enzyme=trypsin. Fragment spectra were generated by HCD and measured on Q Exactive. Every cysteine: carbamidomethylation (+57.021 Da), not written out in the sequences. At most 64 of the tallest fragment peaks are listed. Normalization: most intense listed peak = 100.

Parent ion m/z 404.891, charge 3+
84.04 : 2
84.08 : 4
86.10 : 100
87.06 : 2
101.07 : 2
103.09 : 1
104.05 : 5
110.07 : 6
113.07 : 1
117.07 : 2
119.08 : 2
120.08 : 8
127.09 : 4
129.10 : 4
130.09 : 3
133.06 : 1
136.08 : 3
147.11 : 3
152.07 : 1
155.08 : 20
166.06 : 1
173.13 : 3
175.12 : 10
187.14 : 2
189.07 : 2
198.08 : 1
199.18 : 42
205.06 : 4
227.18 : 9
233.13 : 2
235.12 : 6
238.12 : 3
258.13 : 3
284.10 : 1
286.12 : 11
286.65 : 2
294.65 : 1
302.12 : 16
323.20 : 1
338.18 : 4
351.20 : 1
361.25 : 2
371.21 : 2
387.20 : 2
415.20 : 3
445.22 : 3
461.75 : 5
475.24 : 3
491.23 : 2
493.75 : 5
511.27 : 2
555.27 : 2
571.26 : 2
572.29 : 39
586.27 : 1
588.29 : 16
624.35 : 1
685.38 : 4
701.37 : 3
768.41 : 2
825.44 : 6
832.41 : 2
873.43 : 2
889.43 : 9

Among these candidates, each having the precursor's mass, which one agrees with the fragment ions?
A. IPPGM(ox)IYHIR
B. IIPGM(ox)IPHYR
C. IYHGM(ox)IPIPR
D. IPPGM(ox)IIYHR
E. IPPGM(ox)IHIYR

B = IIPGM(ox)IPHYR. Totals of matched b and y ions: 1 for A, 11 for B, 1 for C, 2 for D and 2 for E.

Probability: 99%
Labelled peaks: y1 175.12, y2 338.18, y3 475.24, y4 572.29, y4 2+ 286.65, y5 685.38, y6 832.41, y7 889.43, y7 2+ 445.22, y8 2+ 493.75, b2 227.18, y4-NH3 555.27, y7-CH4SO 825.44, y8-CH4SO 2+ 461.75, a2 199.18, internal-PG-CO 127.09, internal-PG 155.08, internal-GM(ox) 205.06, internal-PH 235.12, internal-PGM(ox) 302.12, internal-IPGM(ox) 415.20, immonium L/I 86.10, immonium M 104.05, immonium H 110.07, immonium Y 136.08